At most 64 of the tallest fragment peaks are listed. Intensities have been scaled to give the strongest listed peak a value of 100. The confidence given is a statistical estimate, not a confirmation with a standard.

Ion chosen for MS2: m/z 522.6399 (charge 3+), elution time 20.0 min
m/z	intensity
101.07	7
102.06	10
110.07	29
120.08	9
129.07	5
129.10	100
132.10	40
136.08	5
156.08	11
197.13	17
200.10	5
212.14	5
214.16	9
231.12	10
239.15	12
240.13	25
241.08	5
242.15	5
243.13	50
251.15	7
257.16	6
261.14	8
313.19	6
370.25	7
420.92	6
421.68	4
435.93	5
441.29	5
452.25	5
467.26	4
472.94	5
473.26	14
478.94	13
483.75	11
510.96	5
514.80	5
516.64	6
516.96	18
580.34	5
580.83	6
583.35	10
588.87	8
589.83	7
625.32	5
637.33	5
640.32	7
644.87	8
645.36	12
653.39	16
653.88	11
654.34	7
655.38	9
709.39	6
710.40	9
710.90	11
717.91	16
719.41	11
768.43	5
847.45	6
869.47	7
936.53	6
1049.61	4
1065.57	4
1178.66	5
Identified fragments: 132.10 (y1 +L); 261.14 (y2 +E); 640.32 (y5 +HLE); 768.43 (y6 +K); 869.47 (y7 +T); 655.38 (y11^2+); 719.41 (y12^2+ +Q); 257.16 (b2 +KQ); 370.25 (b3 +I); 441.29 (b4 +A); 588.87 (b10^2+); 653.39 (b11^2+ +E); 717.91 (b12^2+ +E); 243.13 (y2-H2O); 1178.66 (y10-H2O); 589.83 (y10-H2O^2+); 710.40 (y12-H2O^2+); 710.90 (y12-NH3^2+); 239.15 (b2-H2O); 240.13 (b2-NH3); 120.08 (b2-H2O^2+); 212.14 (b4-H2O^2+); 644.87 (b11-NH3^2+); 709.39 (b12-NH3^2+); 516.64 (precursor-H2O^3+); 516.96 (precursor-NH3^3+); 200.10 (internal AQ); 214.16 (internal QI-CO); 242.15 (internal QI); 251.15 (internal HL); 313.19 (internal QIA); 101.07 (immonium Q); 102.06 (immonium E); 110.07 (immonium H)
Rank 1: KQIAQKTKHLEEL - very strong, 99%
Modifications: none
Elemental formula: C69H120N20O21
Error: +2.7 ppm
Share of listed intensity explained: 56%
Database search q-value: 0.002
Specificity: one end was not made by the enzyme

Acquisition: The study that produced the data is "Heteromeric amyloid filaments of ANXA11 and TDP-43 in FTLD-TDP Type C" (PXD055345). Taxon: Homo sapiens. Sample details: material: prefrontal cortex, sarkosyl-insoluble filament extract; clinical group: FTLD-TDP type C; extract: sarkosyl-insoluble, chymotrypsin digest; fraction: 2. The proteins were cleaved with chymotrypsin. MS2 spectra: HCD, acquired on Q Exactive Plus.